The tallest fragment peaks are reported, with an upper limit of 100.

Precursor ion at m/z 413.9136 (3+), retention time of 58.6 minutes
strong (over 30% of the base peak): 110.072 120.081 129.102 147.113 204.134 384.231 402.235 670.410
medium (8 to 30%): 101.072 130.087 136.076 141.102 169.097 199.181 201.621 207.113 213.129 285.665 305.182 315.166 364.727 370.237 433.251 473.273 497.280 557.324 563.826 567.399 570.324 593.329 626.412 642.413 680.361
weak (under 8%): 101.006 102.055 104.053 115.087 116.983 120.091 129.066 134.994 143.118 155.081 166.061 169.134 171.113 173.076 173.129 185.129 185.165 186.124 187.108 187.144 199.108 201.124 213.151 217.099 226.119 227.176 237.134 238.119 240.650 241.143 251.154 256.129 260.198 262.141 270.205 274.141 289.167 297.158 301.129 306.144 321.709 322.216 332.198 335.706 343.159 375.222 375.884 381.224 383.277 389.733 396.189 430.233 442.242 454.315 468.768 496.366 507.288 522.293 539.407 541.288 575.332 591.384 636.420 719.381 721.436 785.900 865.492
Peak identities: 129.10 (y1-H2O), 130.09 (y1-NH3), 147.11 (y1), 186.12 (y2-H2O), 187.11 (y2-NH3), 199.18 (a2), 201.62 (y4++), 204.13 (y2), 227.18 (b2), 238.12 (int PTG-H2O), 256.13 (int PTG), 285.67 (y6++), 305.18 (y3), 335.71 (b6++), 375.22 (b7-H2O++), 383.28 (b3), 384.23 (b7++), 402.24 (y4), 454.32 (int LRLA), 473.27 (y5), 496.37 (b4), 507.29 (y10++), 539.41 (a5), 563.83 (y11++), 567.40 (b5), 570.32 (y6), 642.41 (a6), 670.41 (b6)
Peptide call: LLRLACPAPTGK (99%)
Mods: none | Chemical formula: C55H98N16O14S | Monoisotopic mass: 1238.7169 Da | Precursor mass error: +1.7 ppm | Bonds covered: 11 of 11 | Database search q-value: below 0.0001 | Taxon: Mus musculus

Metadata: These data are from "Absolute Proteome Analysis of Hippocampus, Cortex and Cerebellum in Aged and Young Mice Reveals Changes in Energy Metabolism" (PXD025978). Sampled organism(s): Mus musculus. Sample conditions: strain: C57BL/10J; extract: SDS lysate, MED FASP LysC and trypsin digest. Enzyme: trypsin. Instrument: Q Exactive HF, HCD.